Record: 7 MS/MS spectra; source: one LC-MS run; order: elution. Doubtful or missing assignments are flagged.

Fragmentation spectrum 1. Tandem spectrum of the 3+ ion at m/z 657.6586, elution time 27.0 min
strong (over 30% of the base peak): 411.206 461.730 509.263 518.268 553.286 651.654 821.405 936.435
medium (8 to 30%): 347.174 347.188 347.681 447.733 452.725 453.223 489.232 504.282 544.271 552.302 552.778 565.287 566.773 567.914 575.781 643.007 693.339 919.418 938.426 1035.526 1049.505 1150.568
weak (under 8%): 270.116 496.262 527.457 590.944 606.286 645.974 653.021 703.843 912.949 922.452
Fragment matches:
ion	m/z
b6 2+	347.174
b7 2+	411.206
b8-H2O 2+	452.725
b8-NH3 2+	453.223
b8 2+	461.730
b9-H2O 2+	509.263
b9 2+	518.268
y4	552.302
b5	565.287
b10-H2O 2+	566.773
b10 2+	575.781
parent-H2O 3+	651.654
b6	693.339
y12 2+	703.843
b7	821.405
y8-NH3	919.418
b8	922.452
y8	936.435
b9	1035.526
y9	1049.505
b10	1150.568
Hits:
  GHRDVQQTLS[Formyl]PGDELYK, 0.40
  other, 0.60

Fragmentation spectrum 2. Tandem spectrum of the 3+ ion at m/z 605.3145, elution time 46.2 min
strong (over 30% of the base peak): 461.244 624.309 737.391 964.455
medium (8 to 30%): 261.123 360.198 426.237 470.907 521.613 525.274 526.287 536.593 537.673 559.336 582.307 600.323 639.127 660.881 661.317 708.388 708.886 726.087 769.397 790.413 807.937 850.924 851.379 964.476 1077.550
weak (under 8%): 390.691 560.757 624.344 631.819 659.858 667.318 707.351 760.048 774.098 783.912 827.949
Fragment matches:
ion	m/z
y3	360.198
y4	461.244
y5	624.309
y6	737.391
y13 2+	769.397
y14 2+	850.924
b7	851.379
b8	964.455
b9	1077.550
Hits:
  LYN[Deamidated]TKDDLLLYTNAR, 0.95
Share of listed intensity explained: 48%

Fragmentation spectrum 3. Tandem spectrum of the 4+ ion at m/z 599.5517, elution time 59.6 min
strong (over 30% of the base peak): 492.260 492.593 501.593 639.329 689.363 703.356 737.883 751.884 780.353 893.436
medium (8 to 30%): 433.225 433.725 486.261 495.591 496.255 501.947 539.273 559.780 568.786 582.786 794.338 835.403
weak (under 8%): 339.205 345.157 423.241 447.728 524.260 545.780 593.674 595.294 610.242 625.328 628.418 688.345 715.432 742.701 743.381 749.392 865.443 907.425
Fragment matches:
ion	m/z
LPGA internal	339.205
y14 3+	501.593
b10 2+	524.260
y9 2+	539.273
b11 2+	559.780
y10 2+	582.786
parent-NH3 4+	595.294
y11 2+	639.329
y13 2+	703.356
y14-NH3 2+	743.381
y14 2+	751.884
b7	780.353
y7	835.403
a8	865.443
b8	893.436
Hits:
  AVEHLDDLPGALSELS[Formyl]DLHAHK, 0.35
  other, 0.65

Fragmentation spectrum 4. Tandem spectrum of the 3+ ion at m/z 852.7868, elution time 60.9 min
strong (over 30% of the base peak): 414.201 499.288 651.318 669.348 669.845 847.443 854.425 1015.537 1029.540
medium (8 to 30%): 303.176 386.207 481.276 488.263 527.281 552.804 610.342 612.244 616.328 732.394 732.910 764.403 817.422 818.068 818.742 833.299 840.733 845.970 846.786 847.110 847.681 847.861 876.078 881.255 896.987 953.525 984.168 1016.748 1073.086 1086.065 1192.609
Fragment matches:
ion	m/z
y2	303.176
b4	386.207
b5-H2O	481.276
y4	488.263
b5	499.288
b12 2+	610.342
y5	651.318
y11 2+	669.348
y11 2+ isotope	669.845
b14 2+	732.394
y6	764.403
parent-H2O 3+	846.786
parent-NH3 3+	847.110
b16 2+	847.443
b17 2+	896.987
b18 2+	953.525
y18 2+	1029.540
y19 2+	1086.065
Hits:
  LSGQLPS[Formyl]PSKPVPFTEVLYNAQR, 0.15
  LSGQLPSPS[Formyl]KPVPFTEVLYNAQR, 0.15
  LS[Formyl]GQLPSPSKPVPFTEVLYNAQR, 0.05
  other, 0.65

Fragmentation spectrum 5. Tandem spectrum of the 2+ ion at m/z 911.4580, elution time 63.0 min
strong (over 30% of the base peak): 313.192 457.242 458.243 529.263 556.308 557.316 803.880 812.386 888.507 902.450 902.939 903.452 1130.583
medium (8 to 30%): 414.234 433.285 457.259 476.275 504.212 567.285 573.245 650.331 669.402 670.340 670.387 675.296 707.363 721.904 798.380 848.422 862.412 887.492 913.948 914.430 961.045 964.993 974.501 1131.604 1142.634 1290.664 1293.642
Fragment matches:
ion	m/z
b3	313.192
b4	414.234
y3	457.242
b5	529.263
y4	556.308
y5	669.402
b6-NH3	675.296
y13-NH3 2+	803.880
y13 2+	812.386
y7	887.492
parent-H2O 2+	902.450
parent-NH3 2+	902.939
y9	1130.583
y10	1293.642
Hits:
  VVNTDYNQ[Deamidated]FAIVYFK, 0.60
  VVNTDYN[Deamidated]QFAIVYFK, 0.35

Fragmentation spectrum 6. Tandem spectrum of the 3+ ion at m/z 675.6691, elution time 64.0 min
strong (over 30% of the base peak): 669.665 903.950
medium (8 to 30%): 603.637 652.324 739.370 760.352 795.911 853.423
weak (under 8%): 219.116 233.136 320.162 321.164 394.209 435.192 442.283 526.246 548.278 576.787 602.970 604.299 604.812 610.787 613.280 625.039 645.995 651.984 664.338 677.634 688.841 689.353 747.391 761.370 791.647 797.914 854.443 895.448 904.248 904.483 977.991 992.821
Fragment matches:
ion	m/z
b2	219.116
b3	320.162
b7-H2O 2+	394.209
b4	435.192
y4	526.246
b5	548.278
b10 2+	576.787
y15 3+	602.970
y10 2+	610.787
y5	613.280
parent-H2O 3+	669.665
y11 2+	688.841
y12 2+	739.370
y6	760.352
y13 2+	795.911
y14 2+	853.423
y15-NH3 2+	895.448
y15 2+	903.950
Hits:
  AFTDLTRPYSLFSYS[Formyl]TK, 0.50
  AFTDLTRPYSLFSYST[Formyl]K, 0.30
  AFTDLTRPYSLFS[Formyl]YSTK, 0.10

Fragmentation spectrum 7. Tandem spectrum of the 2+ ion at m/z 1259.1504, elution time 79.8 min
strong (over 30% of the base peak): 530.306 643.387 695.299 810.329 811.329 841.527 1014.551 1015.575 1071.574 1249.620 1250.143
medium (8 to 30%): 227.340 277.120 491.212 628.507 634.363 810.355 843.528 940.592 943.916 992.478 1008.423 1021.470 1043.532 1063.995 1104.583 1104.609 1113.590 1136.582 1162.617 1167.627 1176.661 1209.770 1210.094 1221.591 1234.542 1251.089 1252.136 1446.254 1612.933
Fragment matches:
ion	m/z
b4	491.212
y4	530.306
y5	643.387
b6	695.299
b7	810.329
y7	841.527
y8	940.592
y19 2+	1071.574
parent-H2O 2+	1250.143
Hits:
  VFEN[Deamidated]GFDPLSLQNDVVVLQLNR, 0.85
  other, 0.15
Share of listed intensity explained: 36%

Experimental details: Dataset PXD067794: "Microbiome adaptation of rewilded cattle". The sample was taken from Bos taurus. The sample: material: feces; setting: rewilded free-ranging herd, forest and coastal foraging; extract: microbial cell protein, in-gel tryptic digest. Protease for the digest: trypsin. For these measurements the instrument was timsTOF Pro.